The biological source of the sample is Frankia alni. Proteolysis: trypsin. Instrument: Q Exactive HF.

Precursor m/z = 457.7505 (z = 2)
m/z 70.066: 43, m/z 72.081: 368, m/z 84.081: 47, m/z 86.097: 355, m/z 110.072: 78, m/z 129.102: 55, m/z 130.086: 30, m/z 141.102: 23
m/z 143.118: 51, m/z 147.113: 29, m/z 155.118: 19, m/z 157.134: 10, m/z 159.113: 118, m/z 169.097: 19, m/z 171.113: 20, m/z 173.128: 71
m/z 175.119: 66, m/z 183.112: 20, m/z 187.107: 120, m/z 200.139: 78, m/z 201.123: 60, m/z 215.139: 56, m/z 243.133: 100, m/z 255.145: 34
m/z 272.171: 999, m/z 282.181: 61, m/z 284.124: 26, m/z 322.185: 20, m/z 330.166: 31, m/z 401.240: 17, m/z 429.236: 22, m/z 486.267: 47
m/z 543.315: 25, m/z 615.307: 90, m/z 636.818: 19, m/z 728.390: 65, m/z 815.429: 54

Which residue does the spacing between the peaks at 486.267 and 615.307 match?
Observed difference: 129.040. Matching residue: glutamate (E). Residue mass: 129.043.

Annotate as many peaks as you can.
175.119 → y1 +R
272.171 → y2 +P
486.267 → y4 +VD
615.307 → y5 +E
728.390 → y6 +L
815.429 → y7 +S
187.107 → b2 +VS
429.236 → b4 +LE
255.145 → y2-NH3
169.097 → b2-H2O
282.181 → b3-H2O
159.113 → a2
401.240 → a4
173.128 → int(SL-CO)
183.112 → int(SL-H2O)
201.123 → int(SL)
215.139 → int(LE-CO)
243.133 → int(LE)
330.166 → int(SLE)
70.066 → imm P
72.081 → imm V
86.097 → imm L/I

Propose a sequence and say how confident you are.
1. VSLEVDPR (99%)

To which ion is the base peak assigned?
The ion y2 gives the peak at m/z 272.171; it corresponds to the last 2 residues (PR), charge 1+.

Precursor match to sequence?
Compared with the calculated m/z (457.7507), the error amounts to -0.5 ppm.